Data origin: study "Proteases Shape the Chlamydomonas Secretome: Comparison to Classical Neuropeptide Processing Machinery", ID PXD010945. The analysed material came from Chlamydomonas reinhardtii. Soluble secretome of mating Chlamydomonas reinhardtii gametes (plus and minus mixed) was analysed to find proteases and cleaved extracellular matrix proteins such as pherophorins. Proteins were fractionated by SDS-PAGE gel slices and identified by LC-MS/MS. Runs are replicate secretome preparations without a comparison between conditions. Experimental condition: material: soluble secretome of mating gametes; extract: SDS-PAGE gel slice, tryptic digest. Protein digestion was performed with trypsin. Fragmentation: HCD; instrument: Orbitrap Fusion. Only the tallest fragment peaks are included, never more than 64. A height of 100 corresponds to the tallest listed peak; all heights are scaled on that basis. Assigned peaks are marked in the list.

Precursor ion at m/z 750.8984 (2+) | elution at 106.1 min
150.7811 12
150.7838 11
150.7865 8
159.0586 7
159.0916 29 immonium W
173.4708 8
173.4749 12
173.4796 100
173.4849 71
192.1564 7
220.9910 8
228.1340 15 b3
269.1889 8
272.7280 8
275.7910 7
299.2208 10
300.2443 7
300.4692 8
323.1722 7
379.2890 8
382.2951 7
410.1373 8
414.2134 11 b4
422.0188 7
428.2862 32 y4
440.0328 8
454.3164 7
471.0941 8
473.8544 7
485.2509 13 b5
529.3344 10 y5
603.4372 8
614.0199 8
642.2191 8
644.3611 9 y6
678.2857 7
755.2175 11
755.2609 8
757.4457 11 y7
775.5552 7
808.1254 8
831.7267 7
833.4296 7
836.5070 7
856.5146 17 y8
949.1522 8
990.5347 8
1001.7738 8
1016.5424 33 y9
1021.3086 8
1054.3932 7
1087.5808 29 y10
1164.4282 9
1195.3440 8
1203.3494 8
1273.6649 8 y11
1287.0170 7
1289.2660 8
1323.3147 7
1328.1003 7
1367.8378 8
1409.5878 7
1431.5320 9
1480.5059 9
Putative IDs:
* GAVWAC(+57.02)VLDTPALK	confident
Mods: carbamidomethylation on C6
Theoretical neutral mass: 1499.7806 Da
Bonds covered: 8 of 13
Precursor neutral mass: 1499.782 Da
Residues whose order the peaks leave open: G1-V3, P11-K14